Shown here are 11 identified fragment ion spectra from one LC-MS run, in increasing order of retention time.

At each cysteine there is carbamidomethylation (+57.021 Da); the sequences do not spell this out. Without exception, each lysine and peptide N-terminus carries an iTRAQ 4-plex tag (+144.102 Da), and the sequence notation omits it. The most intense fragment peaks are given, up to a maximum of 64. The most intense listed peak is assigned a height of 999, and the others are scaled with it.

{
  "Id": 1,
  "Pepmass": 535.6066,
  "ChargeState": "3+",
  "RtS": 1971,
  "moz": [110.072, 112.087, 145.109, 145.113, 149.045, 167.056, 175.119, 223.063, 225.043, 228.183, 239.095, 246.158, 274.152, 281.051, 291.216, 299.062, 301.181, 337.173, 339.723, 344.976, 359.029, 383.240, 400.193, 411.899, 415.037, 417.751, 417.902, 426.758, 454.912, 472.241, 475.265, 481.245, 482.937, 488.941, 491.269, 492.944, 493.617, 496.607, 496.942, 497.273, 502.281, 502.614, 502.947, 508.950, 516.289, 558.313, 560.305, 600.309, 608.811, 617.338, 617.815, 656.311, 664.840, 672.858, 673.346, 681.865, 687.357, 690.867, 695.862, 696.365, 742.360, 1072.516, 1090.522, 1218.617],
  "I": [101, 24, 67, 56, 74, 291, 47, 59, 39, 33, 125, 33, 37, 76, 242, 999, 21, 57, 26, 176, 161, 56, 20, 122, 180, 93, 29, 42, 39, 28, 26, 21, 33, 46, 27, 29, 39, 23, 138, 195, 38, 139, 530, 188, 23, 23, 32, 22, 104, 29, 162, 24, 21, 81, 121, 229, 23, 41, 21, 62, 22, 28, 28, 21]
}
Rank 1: EQRDS(ph)SKDK
Confidence in the match: 0.90
Other contenders: EQRDSS(ph)KDK - 0.05
Marked peaks for the first candidate: 112.087 = R-NH3 immonium, 145.109 = whole tag, 246.158 = a1, 274.152 = b1, 291.216 = y1, 337.173 = b4(2+), 339.723 = y3(2+), 383.240 = y4(2+), 400.193 = internal QRD, 417.751 = y5-H3PO4(2+), 475.265 = y6-H3PO4(2+), 502.947 = precursor-H3PO4(3+), 558.313 = b3, 608.811 = b8-H3PO4(2+), 656.311 = b4-NH3, 673.346 = b4, 742.360 = b5-H3PO4

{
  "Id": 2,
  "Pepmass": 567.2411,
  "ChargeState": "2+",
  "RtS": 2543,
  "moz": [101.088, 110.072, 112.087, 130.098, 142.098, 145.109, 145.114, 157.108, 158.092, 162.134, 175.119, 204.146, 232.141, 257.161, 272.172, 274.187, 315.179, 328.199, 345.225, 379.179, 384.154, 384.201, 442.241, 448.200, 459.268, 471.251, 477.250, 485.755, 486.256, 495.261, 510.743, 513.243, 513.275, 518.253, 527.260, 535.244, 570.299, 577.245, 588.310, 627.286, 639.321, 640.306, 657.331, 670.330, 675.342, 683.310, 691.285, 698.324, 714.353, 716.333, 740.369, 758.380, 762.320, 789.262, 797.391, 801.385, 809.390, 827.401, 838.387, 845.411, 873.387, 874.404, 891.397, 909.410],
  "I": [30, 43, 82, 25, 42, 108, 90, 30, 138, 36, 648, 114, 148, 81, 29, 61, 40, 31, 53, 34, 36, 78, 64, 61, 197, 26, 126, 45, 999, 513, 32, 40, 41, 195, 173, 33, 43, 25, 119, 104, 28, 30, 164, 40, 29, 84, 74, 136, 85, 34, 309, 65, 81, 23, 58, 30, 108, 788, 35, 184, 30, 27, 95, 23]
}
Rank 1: SM(ox)S(ph)ENAVR
Confidence in the match: 0.99
Other contenders: none in contention
Species: Mus musculus
Marked peaks: 112.087 = R-NH3 immonium, 145.109 = whole tag, 157.108 = y1-H2O, 158.092 = y1-NH3, 175.119 = y1, 204.146 = a1, 232.141 = b1, 257.161 = y2-NH3, 274.187 = y2, 315.179 = b2-CH4SO, 328.199 = y3-NH3, 345.225 = y3, 379.179 = b2, 442.241 = y4-NH3, 448.200 = b3-H3PO4, 459.268 = y4, 518.253 = precursor-H3PO4(2+), 535.244 = precursor-CH4SO(2+), 570.299 = y5-H2O, 577.245 = b4-H3PO4, 588.310 = y5, 657.331 = y6-H3PO4, 691.285 = b5-H3PO4, 762.320 = b6-H3PO4, 789.262 = b5

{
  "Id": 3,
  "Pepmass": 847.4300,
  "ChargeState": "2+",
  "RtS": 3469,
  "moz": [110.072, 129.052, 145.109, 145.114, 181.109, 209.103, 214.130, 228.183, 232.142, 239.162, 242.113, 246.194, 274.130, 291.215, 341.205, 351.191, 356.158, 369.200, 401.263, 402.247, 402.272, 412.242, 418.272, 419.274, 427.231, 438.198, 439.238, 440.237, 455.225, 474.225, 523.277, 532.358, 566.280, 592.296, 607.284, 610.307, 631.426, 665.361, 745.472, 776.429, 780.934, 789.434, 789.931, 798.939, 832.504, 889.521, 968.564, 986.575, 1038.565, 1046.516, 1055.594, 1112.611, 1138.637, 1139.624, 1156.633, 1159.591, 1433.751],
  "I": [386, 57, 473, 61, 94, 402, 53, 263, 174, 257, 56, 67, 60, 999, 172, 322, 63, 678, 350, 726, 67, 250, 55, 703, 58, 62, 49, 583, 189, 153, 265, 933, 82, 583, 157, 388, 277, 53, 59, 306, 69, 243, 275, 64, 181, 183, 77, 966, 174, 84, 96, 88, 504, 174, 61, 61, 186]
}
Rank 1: SHATS(ph)PGSNVIQK
Confidence in the match: 0.95
Other contenders: none in contention
Species: Mus musculus
Marked peaks: 110.072 = H immonium, 145.109 = whole tag, 181.109 = internal HA-CO, 209.103 = internal HA, 232.142 = b1, 242.113 = internal PGS, 291.215 = y1, 341.205 = a2, 351.191 = b2-H2O, 356.158 = internal PGSN, 369.200 = b2, 401.263 = y2-H2O, 402.247 = y2-NH3, 412.242 = a3, 419.274 = y2, 440.237 = b3, 455.225 = internal PGSNV, 523.277 = b4-H2O, 532.358 = y3, 610.307 = b5-H3PO4, 631.426 = y4, 745.472 = y5, 832.504 = y6, 889.521 = y7, 968.564 = y8-H2O, 986.575 = y8, 1055.594 = y9-H3PO4

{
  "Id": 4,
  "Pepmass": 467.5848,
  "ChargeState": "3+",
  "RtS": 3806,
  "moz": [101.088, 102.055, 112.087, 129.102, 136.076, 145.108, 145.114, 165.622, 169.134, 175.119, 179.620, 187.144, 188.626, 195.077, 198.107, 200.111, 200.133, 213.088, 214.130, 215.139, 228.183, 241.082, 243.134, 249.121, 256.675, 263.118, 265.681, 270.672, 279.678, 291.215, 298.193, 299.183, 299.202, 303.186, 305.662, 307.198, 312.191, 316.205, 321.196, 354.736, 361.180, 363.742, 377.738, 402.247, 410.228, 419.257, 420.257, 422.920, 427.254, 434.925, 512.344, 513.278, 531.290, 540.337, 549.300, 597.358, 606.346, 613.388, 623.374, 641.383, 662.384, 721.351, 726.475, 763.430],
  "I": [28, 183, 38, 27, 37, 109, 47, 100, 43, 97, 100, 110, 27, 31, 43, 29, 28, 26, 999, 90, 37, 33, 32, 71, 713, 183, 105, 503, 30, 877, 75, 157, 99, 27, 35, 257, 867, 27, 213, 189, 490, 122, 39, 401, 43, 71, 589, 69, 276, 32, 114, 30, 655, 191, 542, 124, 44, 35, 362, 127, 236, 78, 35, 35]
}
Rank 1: RGS(ph)LTLEEK
Confidence in the match: 0.99
Other contenders: none in contention
Species: Mus musculus
Marked peaks: 102.055 = E immonium, 112.087 = R-NH3 immonium, 145.108 = whole tag, 179.620 = b2(2+), 187.144 = internal LT-CO, 214.130 = b3-H3PO4(2+), 215.139 = internal LT, 243.134 = internal LE, 263.118 = b3(2+), 270.672 = b4-H3PO4(2+), 291.215 = y1, 321.196 = b5-H3PO4(2+), 361.180 = b5-H2O(2+), 377.738 = b6-H3PO4(2+), 402.247 = y2-H2O, 420.257 = y2, 427.254 = b3-H3PO4, 434.925 = precursor-H3PO4(3+), 531.290 = y3-H2O, 540.337 = b4-H3PO4, 549.300 = y3, 641.383 = b5-H3PO4, 662.384 = y4, 721.351 = b5-H2O, 763.430 = y5

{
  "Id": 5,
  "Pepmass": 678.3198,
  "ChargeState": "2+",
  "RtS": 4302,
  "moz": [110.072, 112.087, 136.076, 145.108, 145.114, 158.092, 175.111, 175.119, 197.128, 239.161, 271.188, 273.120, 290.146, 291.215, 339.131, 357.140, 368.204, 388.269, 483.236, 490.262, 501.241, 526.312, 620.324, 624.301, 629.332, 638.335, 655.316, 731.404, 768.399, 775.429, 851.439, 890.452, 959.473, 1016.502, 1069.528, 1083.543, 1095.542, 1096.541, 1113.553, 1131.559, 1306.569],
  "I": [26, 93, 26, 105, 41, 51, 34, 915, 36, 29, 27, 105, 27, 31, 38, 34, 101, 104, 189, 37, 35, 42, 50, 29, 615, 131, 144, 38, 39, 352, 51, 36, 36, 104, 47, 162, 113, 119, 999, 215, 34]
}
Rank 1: PGS(ph)DTALTVDR
Confidence in the match: 0.99
Other contenders: none in contention
Species: Mus musculus
Marked peaks: 112.087 = R-NH3 immonium, 145.108 = whole tag, 158.092 = y1-NH3, 175.119 = y1, 271.188 = a2, 273.120 = y2-NH3, 290.146 = y2, 368.204 = b3-H3PO4, 483.236 = b4-H3PO4, 490.262 = y4, 629.332 = precursor-H3PO4(2+), 655.316 = b6-H3PO4, 768.399 = b7-H3PO4, 775.429 = y7, 890.452 = y8, 959.473 = y9-H3PO4, 1016.502 = y10-H3PO4, 1083.543 = b10-H3PO4

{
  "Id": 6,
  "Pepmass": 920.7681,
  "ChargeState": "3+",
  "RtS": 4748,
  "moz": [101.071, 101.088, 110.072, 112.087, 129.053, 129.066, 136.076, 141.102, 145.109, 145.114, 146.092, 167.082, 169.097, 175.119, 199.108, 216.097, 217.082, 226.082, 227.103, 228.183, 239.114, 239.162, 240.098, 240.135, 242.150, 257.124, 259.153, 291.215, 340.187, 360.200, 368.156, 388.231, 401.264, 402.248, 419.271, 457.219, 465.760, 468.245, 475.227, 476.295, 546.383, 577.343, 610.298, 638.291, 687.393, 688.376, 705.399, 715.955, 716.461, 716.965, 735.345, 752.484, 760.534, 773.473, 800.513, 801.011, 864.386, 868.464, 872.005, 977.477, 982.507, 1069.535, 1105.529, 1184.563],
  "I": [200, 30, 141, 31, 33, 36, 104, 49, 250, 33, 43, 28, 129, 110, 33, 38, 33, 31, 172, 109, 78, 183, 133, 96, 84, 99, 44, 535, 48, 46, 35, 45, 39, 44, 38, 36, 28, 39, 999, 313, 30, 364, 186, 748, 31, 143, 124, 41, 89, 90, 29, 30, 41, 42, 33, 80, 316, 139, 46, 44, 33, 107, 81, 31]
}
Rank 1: NTDYPELQQQNTDSNYQTGQK
Confidence in the match: 0.99
Other contenders: none in contention
Species: Mus musculus
Marked peaks: 101.071 = Q immonium, 136.076 = Y immonium, 145.109 = whole tag, 199.108 = internal PE-CO, 216.097 = internal NT, 217.082 = internal TD, 227.103 = internal PE, 242.150 = internal LQ, 257.124 = internal QQ, 259.153 = b1, 291.215 = y1, 340.187 = internal PEL, 360.200 = b2, 401.264 = y2-H2O, 402.248 = y2-NH3, 419.271 = y2, 457.219 = b3-H2O, 468.245 = internal PELQ, 475.227 = b3, 476.295 = y3, 577.343 = y4, 610.298 = a4, 638.291 = b4, 687.393 = y5-H2O, 688.376 = y5-NH3, 705.399 = y5, 735.345 = b5, 864.386 = b6, 868.464 = y6, 977.477 = b7, 982.507 = y7, 1069.535 = y8, 1105.529 = b8, 1184.563 = y9

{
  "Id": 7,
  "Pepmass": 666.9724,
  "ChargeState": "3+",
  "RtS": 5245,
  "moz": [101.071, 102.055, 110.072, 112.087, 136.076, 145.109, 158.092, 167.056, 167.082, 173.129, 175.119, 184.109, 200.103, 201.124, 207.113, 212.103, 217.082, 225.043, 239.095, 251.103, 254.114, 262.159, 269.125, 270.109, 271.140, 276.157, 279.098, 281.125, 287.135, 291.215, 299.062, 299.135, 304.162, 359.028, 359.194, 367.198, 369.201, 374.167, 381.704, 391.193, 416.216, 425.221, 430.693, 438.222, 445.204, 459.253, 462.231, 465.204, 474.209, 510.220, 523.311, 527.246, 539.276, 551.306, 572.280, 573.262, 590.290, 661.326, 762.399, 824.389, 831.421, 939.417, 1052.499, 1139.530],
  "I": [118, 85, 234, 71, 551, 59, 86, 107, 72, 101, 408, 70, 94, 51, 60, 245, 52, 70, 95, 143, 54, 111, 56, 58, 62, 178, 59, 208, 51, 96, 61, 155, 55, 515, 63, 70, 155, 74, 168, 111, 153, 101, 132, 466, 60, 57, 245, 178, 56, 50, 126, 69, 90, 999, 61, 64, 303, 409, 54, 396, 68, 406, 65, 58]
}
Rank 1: SHS(ph)LPNSLDYAQASER
Confidence in the match: 0.98
Other contenders: none in contention
Species: Mus musculus
Marked peaks: 101.071 = Q immonium, 102.055 = E immonium, 110.072 = H immonium, 112.087 = R-NH3 immonium, 136.076 = Y immonium, 145.109 = whole tag, 158.092 = y1-NH3, 173.129 = internal SL-CO, 175.119 = y1, 184.109 = internal PN-CO, 200.103 = internal AQ, 201.124 = internal SL, 212.103 = internal PN, 217.082 = internal SE, 251.103 = internal DY-CO, 271.140 = internal AQA, 276.157 = b4-H3PO4(2+), 279.098 = internal DY, 281.125 = internal PNS-H2O, 287.135 = y2-NH3, 299.135 = internal PNS, 304.162 = y2, 369.201 = b2, 374.167 = y3-NH3, 381.704 = b6-H3PO4(2+), 391.193 = y3, 425.221 = b7-H3PO4(2+), 430.693 = b6(2+), 438.222 = b3-H3PO4, 445.204 = y4-NH3, 462.231 = y4, 465.204 = b7-H2O(2+), 474.209 = b7(2+), 527.246 = internal PNSLD, 539.276 = b9-H3PO4(2+), 551.306 = b4-H3PO4, 572.280 = y5-H2O, 573.262 = y5-NH3, 590.290 = y5, 661.326 = y6, 762.399 = b6-H3PO4, 824.389 = y7, 939.417 = y8, 1052.499 = y9, 1139.530 = y10

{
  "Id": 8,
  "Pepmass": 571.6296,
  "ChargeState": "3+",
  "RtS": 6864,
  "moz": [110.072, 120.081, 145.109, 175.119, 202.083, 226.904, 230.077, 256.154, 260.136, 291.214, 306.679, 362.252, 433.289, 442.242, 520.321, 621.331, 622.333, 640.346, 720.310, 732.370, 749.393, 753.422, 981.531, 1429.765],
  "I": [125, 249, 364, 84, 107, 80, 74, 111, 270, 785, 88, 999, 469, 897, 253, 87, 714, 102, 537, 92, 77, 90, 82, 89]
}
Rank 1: DLS(ph)PTLLDNSAAK
Confidence in the match: 0.99
Other contenders: none in contention
Species: Mus musculus
Marked peaks: 145.109 = whole tag, 202.083 = internal NS, 230.077 = internal DN, 260.136 = b1, 291.214 = y1, 362.252 = y2, 433.289 = y3, 442.242 = b3-H3PO4, 520.321 = y4, 640.346 = b5-H3PO4, 720.310 = b5-H2O, 732.370 = y6-NH3, 749.393 = y6, 753.422 = b6-H3PO4, 981.531 = b8-H3PO4

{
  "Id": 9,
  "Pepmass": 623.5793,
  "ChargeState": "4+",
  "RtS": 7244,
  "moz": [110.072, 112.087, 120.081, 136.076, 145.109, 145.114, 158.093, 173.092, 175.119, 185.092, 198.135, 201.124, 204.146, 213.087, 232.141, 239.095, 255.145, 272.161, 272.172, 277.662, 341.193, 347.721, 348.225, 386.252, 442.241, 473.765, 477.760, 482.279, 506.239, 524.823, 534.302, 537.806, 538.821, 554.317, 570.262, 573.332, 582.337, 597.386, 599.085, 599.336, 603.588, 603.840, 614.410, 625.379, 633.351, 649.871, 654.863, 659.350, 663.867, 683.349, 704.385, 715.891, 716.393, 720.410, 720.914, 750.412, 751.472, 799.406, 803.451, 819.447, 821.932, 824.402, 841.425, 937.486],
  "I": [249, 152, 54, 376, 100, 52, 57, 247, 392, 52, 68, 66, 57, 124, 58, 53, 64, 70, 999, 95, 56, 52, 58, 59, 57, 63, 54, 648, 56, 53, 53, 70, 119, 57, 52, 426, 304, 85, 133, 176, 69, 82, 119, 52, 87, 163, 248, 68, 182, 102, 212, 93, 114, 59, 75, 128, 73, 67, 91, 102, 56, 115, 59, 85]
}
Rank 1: SLLRHPDISYILGTEGRS(ph)PR
Confidence in the match: 0.99
Other contenders: none in contention
Species: Mus musculus
Marked peaks: 110.072 = H immonium, 112.087 = R-NH3 immonium, 136.076 = Y immonium, 145.109 = whole tag, 158.093 = y1-NH3, 175.119 = y1, 185.092 = internal PD-CO, 201.124 = internal IS, 204.146 = a1, 213.087 = internal PD, 232.141 = b1, 255.145 = y2-NH3, 272.161 = internal LGT, 272.172 = y2, 277.662 = y5-H3PO4(2+), 341.193 = y3-H3PO4, 473.765 = b7-NH3(2+), 477.760 = y9-H3PO4(2+), 482.279 = b7(2+), 534.302 = y10-H3PO4(2+), 538.821 = b8(2+), 554.317 = y5-H3PO4, 573.332 = b9-H2O(2+), 582.337 = b9(2+), 597.386 = b4-NH3, 599.085 = precursor-H3PO4(4+), 599.336 = precursor-H3PO4(4+) M+1, 614.410 = b4, 654.863 = b10-H2O(2+), 659.350 = y12-H3PO4(2+), 663.867 = b10(2+), 715.891 = y13-H3PO4(2+), 716.393 = y13-H3PO4(2+) M+1, 720.410 = b11(2+), 720.914 = b11(2+) M+1, 751.472 = b5, 821.932 = y15-H3PO4(2+), 841.425 = y8-H3PO4

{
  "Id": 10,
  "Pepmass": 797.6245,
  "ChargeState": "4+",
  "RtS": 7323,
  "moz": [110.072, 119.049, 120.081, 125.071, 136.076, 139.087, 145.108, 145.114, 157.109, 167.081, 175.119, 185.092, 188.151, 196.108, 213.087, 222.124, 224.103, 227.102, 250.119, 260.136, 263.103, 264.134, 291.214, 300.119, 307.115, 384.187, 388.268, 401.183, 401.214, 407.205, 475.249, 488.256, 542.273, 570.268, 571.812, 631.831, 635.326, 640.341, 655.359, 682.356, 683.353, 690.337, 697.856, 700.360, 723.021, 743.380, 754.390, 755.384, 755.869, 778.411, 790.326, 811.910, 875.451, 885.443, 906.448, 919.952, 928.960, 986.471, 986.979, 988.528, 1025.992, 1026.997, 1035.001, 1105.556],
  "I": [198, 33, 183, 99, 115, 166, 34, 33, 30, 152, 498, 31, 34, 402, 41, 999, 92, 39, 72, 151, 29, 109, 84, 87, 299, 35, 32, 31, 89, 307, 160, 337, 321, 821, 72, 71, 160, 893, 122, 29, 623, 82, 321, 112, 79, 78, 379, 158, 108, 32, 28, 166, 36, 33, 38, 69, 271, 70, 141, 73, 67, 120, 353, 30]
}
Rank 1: DFYLATS(ph)PPDSFLDDHHLTRPHPER
Confidence in the match: 0.90
Other contenders: DFYLAT(ph)SPPDSFLDDHHLTRPHPER - 0.05
Species: Mus musculus
Marked peaks for the first candidate: 110.072 = H immonium, 120.081 = F immonium, 136.076 = Y immonium, 145.108 = whole tag, 157.109 = y1-H2O, 175.119 = y1, 185.092 = internal PD-CO, 213.087 = internal PD, 227.102 = internal PE, 260.136 = b1, 300.119 = internal PDS, 384.187 = y3-NH3, 401.214 = y3, 407.205 = b2, 542.273 = a3, 570.268 = b3, 571.812 = y9(2+), 631.831 = y10-NH3(2+), 635.326 = y5, 640.341 = y10(2+), 655.359 = a4, 683.353 = b4, 690.337 = y17(3+), 697.856 = y11(2+), 754.390 = b5, 811.910 = y13(2+), 875.451 = y7-NH3, 885.443 = y14(2+), 919.952 = y15-H2O(2+), 928.960 = y15(2+), 986.471 = y16(2+), 986.979 = y16(2+) M+1, 988.528 = y8-NH3, 1025.992 = y17-H2O(2+), 1035.001 = y17(2+)

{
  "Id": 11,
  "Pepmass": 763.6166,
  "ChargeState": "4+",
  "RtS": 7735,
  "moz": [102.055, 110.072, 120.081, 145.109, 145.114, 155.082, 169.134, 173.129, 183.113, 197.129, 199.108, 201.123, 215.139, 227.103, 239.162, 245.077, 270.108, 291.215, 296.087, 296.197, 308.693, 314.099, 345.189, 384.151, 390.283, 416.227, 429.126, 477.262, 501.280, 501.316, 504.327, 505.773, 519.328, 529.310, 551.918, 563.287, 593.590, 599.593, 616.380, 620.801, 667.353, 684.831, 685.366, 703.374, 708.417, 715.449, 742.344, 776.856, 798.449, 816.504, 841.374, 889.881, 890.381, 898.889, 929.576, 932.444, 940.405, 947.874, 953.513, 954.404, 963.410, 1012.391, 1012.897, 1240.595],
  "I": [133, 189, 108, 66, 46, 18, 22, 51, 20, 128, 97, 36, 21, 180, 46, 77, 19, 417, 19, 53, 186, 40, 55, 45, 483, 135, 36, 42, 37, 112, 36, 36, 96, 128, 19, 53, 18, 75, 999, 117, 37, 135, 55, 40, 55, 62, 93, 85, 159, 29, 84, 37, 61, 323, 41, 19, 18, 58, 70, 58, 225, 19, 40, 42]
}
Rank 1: AEALSSLHGDDQDS(ph)EDEVLTVPEVK
Confidence in the match: 0.99
Other contenders: none in contention
Species: Mus musculus
Marked peaks: 102.055 = E immonium, 110.072 = H immonium, 145.109 = whole tag, 169.134 = internal VP-CO, 173.129 = internal LS-CO, 183.113 = internal LS-H2O, 197.129 = internal VP, 199.108 = internal PE-CO, 201.123 = internal LS, 215.139 = internal LT, 227.103 = internal PE, 245.077 = internal ED, 291.215 = y1, 308.693 = y4(2+), 345.189 = b2, 390.283 = y2, 416.227 = b3, 477.262 = b8(2+), 501.316 = y3-H2O, 505.773 = b9(2+), 519.328 = y3, 529.310 = b4, 563.287 = b10(2+), 616.380 = y4, 620.801 = b11(2+), 684.831 = b12(2+), 685.366 = b6-H2O, 703.374 = b6, 715.449 = y5, 742.344 = b13(2+), 776.856 = b14-H3PO4(2+), 798.449 = b7-H2O, 841.374 = b15-H3PO4(2+), 898.889 = b16-H3PO4(2+), 929.576 = y7, 947.874 = b16(2+), 953.513 = b8, 963.410 = b17-H3PO4(2+), 1012.391 = b17(2+), 1012.897 = b17(2+) M+1, 1240.595 = b11

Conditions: Organism: Mus musculus. The sample: material: primary astrocytes; extract: singly phosphorylated peptides; fraction: 2. Digestion enzyme: trypsin. Tandem mass spectra were obtained on Q Exactive.